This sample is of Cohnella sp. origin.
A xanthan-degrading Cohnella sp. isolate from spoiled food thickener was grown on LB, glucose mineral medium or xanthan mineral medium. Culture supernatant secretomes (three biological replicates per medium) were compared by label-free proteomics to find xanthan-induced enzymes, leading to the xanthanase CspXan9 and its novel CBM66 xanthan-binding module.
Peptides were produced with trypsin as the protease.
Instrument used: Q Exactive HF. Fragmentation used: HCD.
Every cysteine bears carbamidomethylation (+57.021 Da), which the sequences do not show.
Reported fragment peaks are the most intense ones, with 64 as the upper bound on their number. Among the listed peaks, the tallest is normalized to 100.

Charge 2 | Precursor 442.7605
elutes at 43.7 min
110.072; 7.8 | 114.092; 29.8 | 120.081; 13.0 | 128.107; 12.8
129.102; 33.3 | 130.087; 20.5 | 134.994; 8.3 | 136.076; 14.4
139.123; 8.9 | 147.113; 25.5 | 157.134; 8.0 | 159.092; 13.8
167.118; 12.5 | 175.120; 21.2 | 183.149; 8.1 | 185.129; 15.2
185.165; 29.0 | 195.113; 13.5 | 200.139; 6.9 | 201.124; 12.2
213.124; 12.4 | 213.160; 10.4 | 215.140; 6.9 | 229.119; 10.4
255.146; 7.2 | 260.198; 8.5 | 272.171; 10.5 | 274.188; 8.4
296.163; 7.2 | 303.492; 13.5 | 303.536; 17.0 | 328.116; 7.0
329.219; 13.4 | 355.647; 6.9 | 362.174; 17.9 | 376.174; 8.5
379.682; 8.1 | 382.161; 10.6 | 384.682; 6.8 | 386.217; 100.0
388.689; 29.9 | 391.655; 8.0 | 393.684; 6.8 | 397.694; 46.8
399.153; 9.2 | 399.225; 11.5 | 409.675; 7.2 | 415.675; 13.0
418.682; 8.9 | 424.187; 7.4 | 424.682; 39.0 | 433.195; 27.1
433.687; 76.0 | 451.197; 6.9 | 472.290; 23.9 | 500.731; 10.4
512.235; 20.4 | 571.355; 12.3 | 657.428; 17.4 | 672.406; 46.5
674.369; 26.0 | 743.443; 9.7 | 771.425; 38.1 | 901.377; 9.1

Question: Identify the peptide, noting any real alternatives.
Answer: LPDDAILK - almost certain

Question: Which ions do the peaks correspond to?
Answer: y1-H2O = 129.102 | y1-NH3 = 130.087 | y1 = 147.113 | a2 = 183.149 | y2 = 260.198 | PDD internal = 328.116 | y7++ = 386.217 | PDDA internal = 399.153 | b5 = 512.235 | y6 = 674.369 | y7 = 771.425

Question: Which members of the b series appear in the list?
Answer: b5.

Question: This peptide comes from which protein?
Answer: Sigma-70 family RNA polymerase sigma factor (KB449_21710, A0ABT6TL45, Cohnella hashimotonis), residues 9 to 16.

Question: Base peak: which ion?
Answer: At m/z 386.217 the ion is y7++, which denotes the last 7 residues (PDDAILK), charge 2+.